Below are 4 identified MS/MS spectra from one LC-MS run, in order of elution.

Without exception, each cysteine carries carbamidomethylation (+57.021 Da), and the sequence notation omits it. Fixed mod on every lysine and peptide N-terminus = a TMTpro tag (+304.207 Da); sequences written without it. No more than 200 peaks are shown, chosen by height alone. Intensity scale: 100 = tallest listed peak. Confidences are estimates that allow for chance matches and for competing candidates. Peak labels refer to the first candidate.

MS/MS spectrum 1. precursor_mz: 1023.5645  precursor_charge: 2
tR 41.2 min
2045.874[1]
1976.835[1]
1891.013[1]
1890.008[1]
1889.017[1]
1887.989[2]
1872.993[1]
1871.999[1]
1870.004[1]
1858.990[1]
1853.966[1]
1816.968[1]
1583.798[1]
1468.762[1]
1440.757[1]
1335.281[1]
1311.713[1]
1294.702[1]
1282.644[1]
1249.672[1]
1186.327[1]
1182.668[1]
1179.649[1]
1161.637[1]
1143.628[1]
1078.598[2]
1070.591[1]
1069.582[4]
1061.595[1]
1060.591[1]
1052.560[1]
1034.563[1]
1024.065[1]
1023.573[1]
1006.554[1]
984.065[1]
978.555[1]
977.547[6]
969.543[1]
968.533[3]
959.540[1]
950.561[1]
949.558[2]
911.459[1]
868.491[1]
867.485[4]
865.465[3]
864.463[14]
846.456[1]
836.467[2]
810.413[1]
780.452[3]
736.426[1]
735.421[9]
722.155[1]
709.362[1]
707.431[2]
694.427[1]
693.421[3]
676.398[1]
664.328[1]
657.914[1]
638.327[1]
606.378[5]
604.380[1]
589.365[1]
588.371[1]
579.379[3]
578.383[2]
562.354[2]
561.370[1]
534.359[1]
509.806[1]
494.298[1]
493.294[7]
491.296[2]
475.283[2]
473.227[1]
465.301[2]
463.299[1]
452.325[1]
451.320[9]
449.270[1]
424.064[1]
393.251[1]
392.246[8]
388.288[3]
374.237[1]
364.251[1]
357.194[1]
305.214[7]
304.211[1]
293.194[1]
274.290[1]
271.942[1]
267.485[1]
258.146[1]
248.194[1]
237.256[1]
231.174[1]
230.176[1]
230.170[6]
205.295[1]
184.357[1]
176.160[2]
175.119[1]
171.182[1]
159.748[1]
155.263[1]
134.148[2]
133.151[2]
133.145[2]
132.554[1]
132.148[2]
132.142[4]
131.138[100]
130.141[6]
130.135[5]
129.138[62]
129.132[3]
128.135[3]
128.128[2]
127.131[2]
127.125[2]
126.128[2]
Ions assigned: 131.138 -> reporter, 129.138 -> reporter, 864.463 -> b5, 451.320 -> y1, 735.421 -> b4, 392.246 -> b1, 493.294 -> b2, 305.214 -> whole tag, 130.141 -> reporter, 977.547 -> b6, 606.378 -> b3, 130.135 -> reporter, 867.485 -> y5, 132.142 -> reporter, 1069.582 -> y7, 968.533 -> y6, 693.421 -> y3, 780.452 -> y4, 579.379 -> y2, 129.132 -> reporter, 865.465 -> b5 iso1, 128.135 -> reporter, 578.383 -> a3, 128.128 -> reporter, 133.151 -> reporter, 836.467 -> a5, 475.283 -> b2-H2O, 126.128 -> reporter, 1078.598 -> b7, 127.131 -> reporter, 133.145 -> reporter, 134.148 -> reporter, 562.354 -> y2-NH3, 127.125 -> reporter, 465.301 -> a2, 132.148 -> reporter, 707.431 -> a4, 949.558 -> a6, 588.371 -> b3-H2O, 1060.591 -> b7-H2O, 1070.591 -> y7 iso1, 969.543 -> y6 iso1, 452.325 -> y1 iso1, 978.555 -> b6 iso1, 736.426 -> b4 iso1, 561.370 -> y2-H2O, 364.251 -> a1, 1182.668 -> y8, 676.398 -> y3-NH3, 846.456 -> b5-H2O, 1061.595 -> b7-H2O iso1, 1052.560 -> y7-NH3, 868.491 -> y5 iso1, 694.427 -> y3 iso1, 950.561 -> a6 iso1, 1161.637 -> b8-H2O, 473.227 -> int(TIEE), 1440.757 -> y10, 959.540 -> b6-H2O, 494.298 -> b2 iso1, 1179.649 -> b8, 1311.713 -> y9, 393.251 -> b1 iso1
Match: STIEEITTSSNQK (secure, 99%)
Mods: only the fixed ones; Theoretical neutral mass: 2045.1138 Da; Mass error: +0.3 ppm; Backbone bonds with an ion: 12 of 12; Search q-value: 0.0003; Organism: Rattus norvegicus

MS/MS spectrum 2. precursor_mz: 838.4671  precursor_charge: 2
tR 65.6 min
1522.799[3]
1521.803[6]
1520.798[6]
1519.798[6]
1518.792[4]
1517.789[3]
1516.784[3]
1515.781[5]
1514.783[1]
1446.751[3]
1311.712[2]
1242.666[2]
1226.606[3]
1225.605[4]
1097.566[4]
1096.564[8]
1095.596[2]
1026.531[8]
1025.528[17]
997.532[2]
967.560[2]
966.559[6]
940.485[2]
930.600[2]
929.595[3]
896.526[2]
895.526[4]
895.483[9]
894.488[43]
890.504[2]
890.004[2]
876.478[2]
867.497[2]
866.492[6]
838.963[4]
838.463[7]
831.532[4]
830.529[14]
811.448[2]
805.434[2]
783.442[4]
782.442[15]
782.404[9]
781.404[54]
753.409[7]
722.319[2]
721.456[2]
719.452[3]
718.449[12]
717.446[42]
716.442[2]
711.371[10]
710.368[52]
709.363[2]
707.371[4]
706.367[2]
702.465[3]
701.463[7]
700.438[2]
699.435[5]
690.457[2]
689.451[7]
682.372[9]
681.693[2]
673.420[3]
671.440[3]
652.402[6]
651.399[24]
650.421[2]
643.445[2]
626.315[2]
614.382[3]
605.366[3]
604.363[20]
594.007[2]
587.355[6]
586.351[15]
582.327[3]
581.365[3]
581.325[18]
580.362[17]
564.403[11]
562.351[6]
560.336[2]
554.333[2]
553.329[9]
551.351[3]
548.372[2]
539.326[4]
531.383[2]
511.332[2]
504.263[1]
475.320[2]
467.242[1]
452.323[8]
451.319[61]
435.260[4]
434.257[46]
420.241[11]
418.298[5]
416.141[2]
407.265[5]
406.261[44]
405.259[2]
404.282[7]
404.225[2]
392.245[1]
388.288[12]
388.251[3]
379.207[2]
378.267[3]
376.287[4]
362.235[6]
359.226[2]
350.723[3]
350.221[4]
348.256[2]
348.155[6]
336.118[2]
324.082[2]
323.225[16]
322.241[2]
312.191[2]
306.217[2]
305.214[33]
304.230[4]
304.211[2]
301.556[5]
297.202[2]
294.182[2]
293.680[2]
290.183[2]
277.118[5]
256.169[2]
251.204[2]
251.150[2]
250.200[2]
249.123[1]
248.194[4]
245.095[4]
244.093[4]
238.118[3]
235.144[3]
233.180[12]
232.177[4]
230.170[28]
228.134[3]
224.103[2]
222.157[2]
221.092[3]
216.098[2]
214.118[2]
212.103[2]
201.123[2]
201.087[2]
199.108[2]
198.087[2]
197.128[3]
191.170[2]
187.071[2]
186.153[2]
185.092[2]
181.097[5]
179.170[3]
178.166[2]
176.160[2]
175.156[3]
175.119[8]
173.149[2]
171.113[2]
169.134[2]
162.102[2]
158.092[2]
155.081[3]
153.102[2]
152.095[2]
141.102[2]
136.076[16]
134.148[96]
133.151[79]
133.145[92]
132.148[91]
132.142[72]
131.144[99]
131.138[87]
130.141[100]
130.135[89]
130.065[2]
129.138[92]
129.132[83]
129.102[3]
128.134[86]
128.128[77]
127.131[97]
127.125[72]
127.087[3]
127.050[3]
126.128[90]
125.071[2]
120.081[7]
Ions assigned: 130.141 -> reporter, 131.144 -> reporter, 127.131 -> reporter, 134.148 -> reporter, 129.138 -> reporter, 133.145 -> reporter, 132.148 -> reporter, 126.128 -> reporter, 130.135 -> reporter, 131.138 -> reporter, 128.134 -> reporter, 129.132 -> reporter, 133.151 -> reporter, 128.128 -> reporter, 127.125 -> reporter, 132.142 -> reporter, 451.319 -> y1, 781.404 -> b4, 710.368 -> b3, 434.257 -> b1, 406.261 -> a1, 894.488 -> b5, 305.214 -> whole tag, 651.399 -> y3, 581.325 -> b2, 1025.528 -> b6, 580.362 -> y2, 782.442 -> y4, 711.371 -> b3 iso1, 682.372 -> a3, 782.404 -> b4 iso1, 553.329 -> a2, 1096.564 -> b7, 452.323 -> y1 iso1, 1026.531 -> b6 iso1, 753.409 -> a4, 120.081 -> imm F, 838.463 -> precursor++, 866.492 -> a5, 966.559 -> y6, 652.402 -> y3 iso1, 562.351 -> y2-H2O, 348.155 -> int(FEA), 407.265 -> a1 iso1, 277.118 -> int(FE), 895.526 -> y5, 1225.605 -> b8, 435.260 -> b1 iso1, 1097.566 -> b7 iso1, 783.442 -> y4 iso1, 838.963 -> precursor++ iso1, 1226.606 -> b8 iso1, 581.365 -> y2 iso1, 582.327 -> b2 iso1, 896.526 -> y5 iso1, 201.087 -> int(EA), 967.560 -> y6 iso1, 867.497 -> a5 iso1, 1242.666 -> y8, 997.532 -> a6, 1095.596 -> y7, 876.478 -> b5-H2O, 306.217 -> whole tag iso1, 554.333 -> a2 iso1, 249.123 -> int(FE-CO)
Match: EFEALMAEK (secure, 99%)
Mods: only the fixed ones; Theoretical neutral mass: 1674.9148 Da; Mass error: +2.9 ppm; Backbone bonds with an ion: 8 of 8; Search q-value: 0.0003; Organism: Rattus norvegicus

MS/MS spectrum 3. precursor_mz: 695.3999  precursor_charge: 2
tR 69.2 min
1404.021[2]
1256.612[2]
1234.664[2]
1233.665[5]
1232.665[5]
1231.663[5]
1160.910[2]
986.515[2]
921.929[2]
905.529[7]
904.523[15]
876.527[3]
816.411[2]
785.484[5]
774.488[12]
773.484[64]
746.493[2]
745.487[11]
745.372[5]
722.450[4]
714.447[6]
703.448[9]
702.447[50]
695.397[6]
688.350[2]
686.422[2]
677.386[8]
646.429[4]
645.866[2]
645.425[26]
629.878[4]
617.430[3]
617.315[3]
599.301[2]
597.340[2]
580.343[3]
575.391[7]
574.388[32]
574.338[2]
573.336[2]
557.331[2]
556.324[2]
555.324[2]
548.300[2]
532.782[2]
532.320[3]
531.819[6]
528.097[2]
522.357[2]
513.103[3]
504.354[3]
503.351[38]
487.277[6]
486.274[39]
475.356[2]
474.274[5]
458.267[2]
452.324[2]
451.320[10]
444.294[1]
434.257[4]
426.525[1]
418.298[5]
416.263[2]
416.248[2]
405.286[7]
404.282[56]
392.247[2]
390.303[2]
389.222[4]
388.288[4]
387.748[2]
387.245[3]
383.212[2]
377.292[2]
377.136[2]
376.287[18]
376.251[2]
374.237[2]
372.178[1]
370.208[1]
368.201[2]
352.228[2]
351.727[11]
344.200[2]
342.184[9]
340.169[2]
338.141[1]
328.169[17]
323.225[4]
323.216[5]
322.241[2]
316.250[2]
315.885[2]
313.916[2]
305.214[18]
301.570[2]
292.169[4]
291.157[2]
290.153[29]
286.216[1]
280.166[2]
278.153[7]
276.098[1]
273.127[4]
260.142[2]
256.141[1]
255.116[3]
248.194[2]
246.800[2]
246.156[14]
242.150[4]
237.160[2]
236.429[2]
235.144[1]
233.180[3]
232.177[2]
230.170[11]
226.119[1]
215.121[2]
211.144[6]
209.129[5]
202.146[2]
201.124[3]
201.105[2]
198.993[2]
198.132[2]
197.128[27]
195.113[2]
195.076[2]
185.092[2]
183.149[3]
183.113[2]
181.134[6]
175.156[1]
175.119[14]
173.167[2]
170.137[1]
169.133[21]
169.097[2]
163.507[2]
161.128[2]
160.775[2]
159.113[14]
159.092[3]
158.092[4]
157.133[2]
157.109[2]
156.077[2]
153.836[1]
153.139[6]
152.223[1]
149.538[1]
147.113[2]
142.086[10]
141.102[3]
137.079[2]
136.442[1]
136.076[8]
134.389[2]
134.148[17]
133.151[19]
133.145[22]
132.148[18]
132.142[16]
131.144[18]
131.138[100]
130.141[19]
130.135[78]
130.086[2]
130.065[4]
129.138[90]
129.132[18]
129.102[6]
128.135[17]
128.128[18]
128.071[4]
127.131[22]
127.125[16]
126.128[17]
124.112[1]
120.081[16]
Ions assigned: 131.138 -> reporter, 129.138 -> reporter, 130.135 -> reporter, 773.484 -> b6, 404.282 -> b1, 702.447 -> b5, 574.388 -> b3, 645.425 -> b4, 127.131 -> reporter, 133.145 -> reporter, 130.141 -> reporter, 133.151 -> reporter, 131.144 -> reporter, 376.287 -> a1, 128.128 -> reporter, 132.148 -> reporter, 305.214 -> whole tag, 129.132 -> reporter, 134.148 -> reporter, 128.135 -> reporter, 126.128 -> reporter, 132.142 -> reporter, 127.125 -> reporter, 175.119 -> y1, 246.156 -> y2, 774.488 -> b6 iso1, 745.487 -> a6, 703.448 -> b5 iso1, 575.391 -> b3 iso1, 405.286 -> b1 iso1, 695.397 -> precursor++, 745.372 -> y8, 646.429 -> b4 iso1, 158.092 -> y1-NH3, 242.150 -> int(LGA), 617.315 -> y6, 159.092 -> imm W, 617.430 -> a4, 688.350 -> y7, 746.493 -> a6 iso1, 816.411 -> y9, 157.109 -> y1-H2O, 377.292 -> a1 iso1, 986.515 -> y11
Match: VLGAGAGAWGAR (secure, 99%)
Mods: only the fixed ones; Theoretical neutral mass: 1388.7849 Da; Mass error: +0.2 ppm; Backbone bonds with an ion: 7 of 11; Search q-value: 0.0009; Organism: Rattus norvegicus

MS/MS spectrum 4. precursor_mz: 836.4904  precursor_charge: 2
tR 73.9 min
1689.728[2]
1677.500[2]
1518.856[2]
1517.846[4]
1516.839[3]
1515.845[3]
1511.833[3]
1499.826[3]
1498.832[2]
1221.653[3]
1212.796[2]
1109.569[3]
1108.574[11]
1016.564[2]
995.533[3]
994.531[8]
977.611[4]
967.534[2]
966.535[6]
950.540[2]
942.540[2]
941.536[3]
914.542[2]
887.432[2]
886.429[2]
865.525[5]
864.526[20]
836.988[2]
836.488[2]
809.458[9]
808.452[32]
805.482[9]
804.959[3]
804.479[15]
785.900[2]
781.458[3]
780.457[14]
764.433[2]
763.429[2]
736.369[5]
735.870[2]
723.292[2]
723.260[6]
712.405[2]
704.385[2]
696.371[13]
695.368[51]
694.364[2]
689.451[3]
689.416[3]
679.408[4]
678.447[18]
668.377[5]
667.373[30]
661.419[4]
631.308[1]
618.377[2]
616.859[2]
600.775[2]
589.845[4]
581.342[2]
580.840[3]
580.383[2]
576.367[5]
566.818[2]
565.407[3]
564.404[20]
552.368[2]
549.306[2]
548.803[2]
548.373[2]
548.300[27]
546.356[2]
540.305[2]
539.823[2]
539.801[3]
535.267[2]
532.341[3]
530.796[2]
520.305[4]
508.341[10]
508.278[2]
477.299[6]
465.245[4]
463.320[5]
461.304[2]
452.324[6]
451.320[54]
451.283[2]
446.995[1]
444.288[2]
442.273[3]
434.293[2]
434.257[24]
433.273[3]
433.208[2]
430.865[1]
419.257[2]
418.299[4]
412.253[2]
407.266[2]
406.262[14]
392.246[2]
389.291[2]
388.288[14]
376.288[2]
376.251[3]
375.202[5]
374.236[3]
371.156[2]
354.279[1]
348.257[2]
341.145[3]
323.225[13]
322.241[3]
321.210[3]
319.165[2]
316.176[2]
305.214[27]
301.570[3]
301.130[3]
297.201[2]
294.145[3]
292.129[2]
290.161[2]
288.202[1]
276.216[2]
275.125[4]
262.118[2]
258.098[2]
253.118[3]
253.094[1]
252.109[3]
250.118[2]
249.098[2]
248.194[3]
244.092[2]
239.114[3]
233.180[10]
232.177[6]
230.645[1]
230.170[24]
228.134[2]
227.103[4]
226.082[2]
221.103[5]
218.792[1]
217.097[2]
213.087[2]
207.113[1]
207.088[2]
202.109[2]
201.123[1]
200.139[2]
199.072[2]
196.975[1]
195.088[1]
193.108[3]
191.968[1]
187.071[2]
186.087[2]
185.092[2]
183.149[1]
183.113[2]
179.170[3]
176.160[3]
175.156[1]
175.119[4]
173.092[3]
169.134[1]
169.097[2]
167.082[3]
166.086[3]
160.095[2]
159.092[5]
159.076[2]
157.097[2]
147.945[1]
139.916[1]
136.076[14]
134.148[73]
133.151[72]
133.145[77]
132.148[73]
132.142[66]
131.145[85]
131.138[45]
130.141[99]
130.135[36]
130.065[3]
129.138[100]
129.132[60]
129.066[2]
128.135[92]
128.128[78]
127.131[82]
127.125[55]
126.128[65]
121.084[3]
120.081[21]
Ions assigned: 129.138 -> reporter, 130.141 -> reporter, 128.135 -> reporter, 131.145 -> reporter, 127.131 -> reporter, 128.128 -> reporter, 133.145 -> reporter, 134.148 -> reporter, 132.148 -> reporter, 133.151 -> reporter, 132.142 -> reporter, 126.128 -> reporter, 129.132 -> reporter, 127.125 -> reporter, 451.320 -> y1, 695.368 -> b3, 131.138 -> reporter, 130.135 -> reporter, 808.452 -> b4, 667.373 -> a3, 548.300 -> b2, 305.214 -> whole tag, 434.257 -> b1, 120.081 -> imm F, 864.526 -> y4, 564.404 -> y2, 678.447 -> y3, 406.262 -> a1, 780.457 -> a4, 696.371 -> b3 iso1, 1108.574 -> b6, 809.458 -> b4 iso1, 994.531 -> b5, 452.324 -> y1 iso1, 966.535 -> a5, 159.092 -> imm W, 375.202 -> int(NFI), 668.377 -> a3 iso1, 865.525 -> y4 iso1, 520.305 -> a2, 661.419 -> y3-NH3, 977.611 -> y5, 995.533 -> b5 iso1, 1109.569 -> b6 iso1, 1221.653 -> b7, 781.458 -> a4 iso1, 565.407 -> y2 iso1, 301.130 -> int(WN), 121.084 -> imm F iso1, 200.139 -> int(NL-CO), 836.488 -> precursor++, 549.306 -> b2 iso1, 836.988 -> precursor++ iso1, 228.134 -> int(NL), 407.266 -> a1 iso1, 262.118 -> int(NF), 434.293 -> y1-NH3, 967.534 -> a5 iso1
Match: ENFIWNLK (secure, 99%)
Mods: only the fixed ones; Theoretical neutral mass: 1670.9641 Da; Mass error: +1.3 ppm; Backbone bonds with an ion: 7 of 7; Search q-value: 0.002; Organism: Rattus norvegicus

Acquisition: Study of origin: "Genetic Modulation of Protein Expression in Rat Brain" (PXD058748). Sample species: Rattus norvegicus. Sample conditions: material: whole brain. Digestion was done with trypsin. Mass spectrometer Orbitrap Fusion, fragmentation HCD.